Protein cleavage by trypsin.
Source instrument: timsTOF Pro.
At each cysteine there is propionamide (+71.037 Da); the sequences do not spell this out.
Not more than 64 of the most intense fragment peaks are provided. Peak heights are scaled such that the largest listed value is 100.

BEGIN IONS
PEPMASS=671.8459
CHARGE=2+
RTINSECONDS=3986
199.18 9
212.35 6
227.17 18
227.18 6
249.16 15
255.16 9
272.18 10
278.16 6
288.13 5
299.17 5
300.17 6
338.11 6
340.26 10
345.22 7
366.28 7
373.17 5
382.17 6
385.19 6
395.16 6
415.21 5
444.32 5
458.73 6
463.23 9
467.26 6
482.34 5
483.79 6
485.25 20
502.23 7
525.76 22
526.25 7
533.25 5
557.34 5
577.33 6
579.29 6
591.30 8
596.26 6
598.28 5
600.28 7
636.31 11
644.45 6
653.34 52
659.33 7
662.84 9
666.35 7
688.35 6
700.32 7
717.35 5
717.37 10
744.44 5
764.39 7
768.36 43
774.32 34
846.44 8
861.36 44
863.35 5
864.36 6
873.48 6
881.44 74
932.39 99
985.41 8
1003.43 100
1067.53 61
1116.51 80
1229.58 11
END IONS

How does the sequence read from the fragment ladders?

Precursor neutral mass is 1341.677 Da (m/z 671.8459, charge state 2+).

y-ion ladder, read starting at the C-terminus, from H2O plus a proton (19.018):
y ion 485.25: +466.23 = a gap, not read here
y ion 600.28: +115.03 = D
y ion 774.32: +174.04 = C(+71.04)
y ion 861.36: +87.04 = S
y ion 932.39: +71.03 = A
y ion 1003.43: +71.04 = A
y ion 1116.51: +113.08 = L/I
y ion 1229.58: +113.07 = L/I
Taking the last y ion from MH+ leaves 113.10 = L/I

b series read N-terminus first; origin at a proton (1.007):
b2 227.17: +226.16 = maybe L/I + L/I
b3 340.26: +113.09 = L/I
b5 482.34: +142.08 = maybe A + A

Combined: LLLAASCD<466.23>. These steps give only the mass of each gap. Leu and Ile weigh the same, so both are written L.

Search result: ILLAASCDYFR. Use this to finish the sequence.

YFR accounts for the 466.23 gap (calc. 466.233).
Total: 1341.675 Da calculated, 1341.677 Da from the precursor.

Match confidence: 99%
Assignments: y3 at 485.25 | y4 at 600.28 | y5 at 774.32 | y6 at 861.36 | y7 at 932.39 | y8 at 1003.43 | y9 at 1116.51 | y10 at 1229.58 | b2 at 227.17 | b3 at 340.26 | b5 at 482.34 | y8-H2O at 985.41 | a2 at 199.18 | precursor-H2O^2 at 662.84